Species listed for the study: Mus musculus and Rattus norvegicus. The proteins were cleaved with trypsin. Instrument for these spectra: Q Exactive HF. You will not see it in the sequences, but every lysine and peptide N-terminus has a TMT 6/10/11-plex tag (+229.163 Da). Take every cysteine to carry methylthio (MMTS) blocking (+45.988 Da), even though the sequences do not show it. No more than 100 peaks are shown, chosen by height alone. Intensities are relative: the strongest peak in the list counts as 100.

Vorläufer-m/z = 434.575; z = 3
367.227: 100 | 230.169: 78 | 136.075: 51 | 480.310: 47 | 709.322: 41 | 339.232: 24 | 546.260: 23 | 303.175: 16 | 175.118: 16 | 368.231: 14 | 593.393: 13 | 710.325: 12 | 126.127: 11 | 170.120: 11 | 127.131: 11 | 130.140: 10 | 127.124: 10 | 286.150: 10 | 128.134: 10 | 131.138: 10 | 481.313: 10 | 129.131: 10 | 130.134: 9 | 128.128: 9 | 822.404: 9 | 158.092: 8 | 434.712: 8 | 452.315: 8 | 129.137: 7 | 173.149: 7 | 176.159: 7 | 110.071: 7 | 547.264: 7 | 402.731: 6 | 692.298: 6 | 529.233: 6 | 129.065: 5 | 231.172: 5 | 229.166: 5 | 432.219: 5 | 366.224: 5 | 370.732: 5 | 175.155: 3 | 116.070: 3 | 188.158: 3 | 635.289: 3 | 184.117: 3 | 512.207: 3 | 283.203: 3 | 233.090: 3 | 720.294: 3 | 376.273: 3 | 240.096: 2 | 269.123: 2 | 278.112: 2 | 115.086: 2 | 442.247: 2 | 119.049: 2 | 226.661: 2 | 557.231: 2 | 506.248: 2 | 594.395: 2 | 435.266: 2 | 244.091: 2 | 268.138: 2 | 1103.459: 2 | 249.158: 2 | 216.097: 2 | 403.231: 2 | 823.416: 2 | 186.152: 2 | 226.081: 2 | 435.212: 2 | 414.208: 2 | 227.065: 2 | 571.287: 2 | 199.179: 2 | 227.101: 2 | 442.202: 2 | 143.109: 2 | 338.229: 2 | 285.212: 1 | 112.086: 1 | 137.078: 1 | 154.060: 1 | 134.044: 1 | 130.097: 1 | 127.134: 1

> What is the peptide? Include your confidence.
HILYNEQR (confident)

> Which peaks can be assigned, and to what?
| m/z | ion |
|---|---|
| 175.118 | y1+ |
| 303.175 | y2+ |
| 432.219 | y3+ |
| 546.260 | y4+ |
| 709.322 | y5+ |
| 822.404 | y6+ |
| 367.227 | b1+ |
| 184.117 | b1++ |
| 480.310 | b2+ |
| 593.393 | b3+ |
| 158.092 | y1-NH3+ |
| 286.150 | y2-NH3+ |
| 414.208 | y3-H2O+ |
| 529.233 | y4-NH3+ |
| 692.298 | y5-NH3+ |
| 339.232 | a1+ |
| 452.315 | a2+ |
| 216.097 | internal-NE-CO |
| 226.081 | internal-NE-H2O |
| 244.091 | internal-NE |
| 278.112 | internal-YN |
| 110.071 | imm H |
| 112.086 | imm R-NH3 |
| 136.075 | imm Y |
| 230.169 | intact tag |
| 126.127 | reporter ion |
| 127.124 | reporter ion |
| 127.131 | reporter ion |
| 127.134 | reporter ion |
| 128.128 | reporter ion |
| 128.134 | reporter ion |
| 129.131 | reporter ion |
| 129.137 | reporter ion |
| 130.134 | reporter ion |
| 130.140 | reporter ion |
| 131.138 | reporter ion |
| 137.078 | imm Y isotope |
| 231.172 | intact tag isotope |
| 368.231 | b1+ isotope |
| 481.313 | b2+ isotope |
| 547.264 | y4+ isotope |
| 594.395 | b3+ isotope |
| 710.325 | y5+ isotope |

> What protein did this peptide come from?
Signal transducer and activator of transcription 5A (Stat5a, P42230, Mus musculus), residues 111 to 118; it is shared, with other genes numbering 3.